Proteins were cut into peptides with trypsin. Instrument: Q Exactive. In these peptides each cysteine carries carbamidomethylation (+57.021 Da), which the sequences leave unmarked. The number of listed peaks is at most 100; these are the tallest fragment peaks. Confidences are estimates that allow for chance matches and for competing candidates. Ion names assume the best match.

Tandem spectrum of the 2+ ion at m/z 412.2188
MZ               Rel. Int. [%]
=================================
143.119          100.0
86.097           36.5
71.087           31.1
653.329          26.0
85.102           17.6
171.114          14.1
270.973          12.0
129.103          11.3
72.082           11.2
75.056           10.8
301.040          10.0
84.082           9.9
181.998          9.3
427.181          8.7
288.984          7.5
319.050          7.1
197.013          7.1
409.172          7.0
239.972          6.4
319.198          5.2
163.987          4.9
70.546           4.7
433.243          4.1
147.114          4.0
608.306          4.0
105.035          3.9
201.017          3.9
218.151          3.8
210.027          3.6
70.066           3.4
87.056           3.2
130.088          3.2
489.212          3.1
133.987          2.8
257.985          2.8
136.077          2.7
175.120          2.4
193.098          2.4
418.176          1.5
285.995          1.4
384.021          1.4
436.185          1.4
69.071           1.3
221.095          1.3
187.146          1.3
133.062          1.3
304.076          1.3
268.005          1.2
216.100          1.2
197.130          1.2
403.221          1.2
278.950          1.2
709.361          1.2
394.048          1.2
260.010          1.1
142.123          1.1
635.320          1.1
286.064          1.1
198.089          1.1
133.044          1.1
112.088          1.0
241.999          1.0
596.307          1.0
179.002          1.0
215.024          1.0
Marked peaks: 147.114 -> y1 +K | 218.151 -> y2 +A | 319.198 -> y3 +T | 433.243 -> y4 +N | 596.307 -> y5 +Y | 653.329 -> y6 +G | 171.114 -> b2 +GI | 129.103 -> y1-H2O | 130.088 -> y1-NH3 | 635.320 -> y6-H2O | 143.119 -> a2 | 193.098 -> internal GY-CO | 198.089 -> internal NT-H2O | 216.100 -> internal NT | 221.095 -> internal GY | 436.185 -> internal GYNT | 84.082 -> imm. K-NH3 | 86.097 -> imm. L/I | 87.056 -> imm. N | 136.077 -> imm. Y
Top candidate: GIGYNTAK
Chance of being right: 0.99
Mods: none
Precursor mass error: -0.6 ppm
Matched intensity: 53%
Measured neutral mass: 822.423 Da